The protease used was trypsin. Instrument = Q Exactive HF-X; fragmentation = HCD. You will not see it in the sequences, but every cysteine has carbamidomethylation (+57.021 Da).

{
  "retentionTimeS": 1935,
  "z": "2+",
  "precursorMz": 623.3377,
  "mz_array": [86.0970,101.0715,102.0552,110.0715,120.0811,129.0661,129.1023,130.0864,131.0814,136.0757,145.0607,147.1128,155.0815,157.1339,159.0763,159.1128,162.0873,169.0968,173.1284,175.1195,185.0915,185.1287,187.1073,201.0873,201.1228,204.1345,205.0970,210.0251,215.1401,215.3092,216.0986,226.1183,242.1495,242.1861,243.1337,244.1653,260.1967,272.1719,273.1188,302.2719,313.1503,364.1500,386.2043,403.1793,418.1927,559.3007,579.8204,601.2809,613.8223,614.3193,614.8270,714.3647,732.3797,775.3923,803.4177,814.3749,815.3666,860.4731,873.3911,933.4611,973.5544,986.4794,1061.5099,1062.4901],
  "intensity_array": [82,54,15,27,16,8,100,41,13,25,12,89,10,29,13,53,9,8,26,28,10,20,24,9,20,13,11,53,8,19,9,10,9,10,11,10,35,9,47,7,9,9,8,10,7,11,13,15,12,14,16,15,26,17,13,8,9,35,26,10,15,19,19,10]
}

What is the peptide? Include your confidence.
SGQIKDDEILK - very strong

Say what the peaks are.
mz,ion
86.0970,imm L/I
101.0715,imm Q
102.0552,imm E
129.1023,y1-H2O
130.0864,y1-NH3
145.0607,b2
147.1128,y1
242.1861,y2-H2O
260.1967,y2
273.1188,b3
386.2043,b4
579.8204,y10++
614.8270,p-NH3++
714.3647,y6-H2O
732.3797,y6
860.4731,y7
873.3911,b8
973.5544,y8
986.4794,b9